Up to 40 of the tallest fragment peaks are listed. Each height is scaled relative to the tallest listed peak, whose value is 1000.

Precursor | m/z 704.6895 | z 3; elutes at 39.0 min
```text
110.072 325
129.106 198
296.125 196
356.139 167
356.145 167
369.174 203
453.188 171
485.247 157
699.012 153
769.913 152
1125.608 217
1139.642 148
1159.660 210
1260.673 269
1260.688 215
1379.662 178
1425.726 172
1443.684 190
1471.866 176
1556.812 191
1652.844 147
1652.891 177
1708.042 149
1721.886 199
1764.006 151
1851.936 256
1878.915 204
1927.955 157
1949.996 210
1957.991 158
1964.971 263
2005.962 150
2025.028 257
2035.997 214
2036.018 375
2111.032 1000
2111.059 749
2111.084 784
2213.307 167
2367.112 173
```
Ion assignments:
  1443.684 y12
  1556.812 y13
  1927.955 y16
  2025.028 y17
  1851.936 b15
  485.247 y5-H2O
  1425.726 y12-H2O
  769.913 y13-H2O++
  1652.844 y14-NH3
  296.125 b3-H2O
  699.012 precursor-NH3+++
  356.145 PEE internal
  110.072 immonium H
Interpretation: SPEELLLRWANYHLENAG
Est. probability: 0.90
Modified residues: none | Calculated monoisotopic mass: 2111.0436 Da | Error: +1.5 ppm | Explained intensity: 26% | Bonds covered: 5 of 17 | Source protein: Plastin-2 (LCP1, P13796) | Protein's organism: Homo sapiens

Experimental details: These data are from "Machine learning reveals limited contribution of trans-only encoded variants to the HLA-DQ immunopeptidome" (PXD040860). The sample derives from Homo sapiens. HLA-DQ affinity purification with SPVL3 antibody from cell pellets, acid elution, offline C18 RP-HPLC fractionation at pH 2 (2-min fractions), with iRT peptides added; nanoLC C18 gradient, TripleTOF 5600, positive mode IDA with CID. The sample: run type: fraction series; strain: IHW09013; material: HLA-homozygous B lymphoblastoid cells; medium: RPMI with 15% fetal bovine serum and sodium pyruvate; extract: HLA-DQ-bound peptides (SPVL3 antibody affinity eluate); fraction: RP-HPLC fraction 27. Take into account that no protease digestion was applied to these peptides. The mass spectrometer used for acquisition was TripleTOF 5600.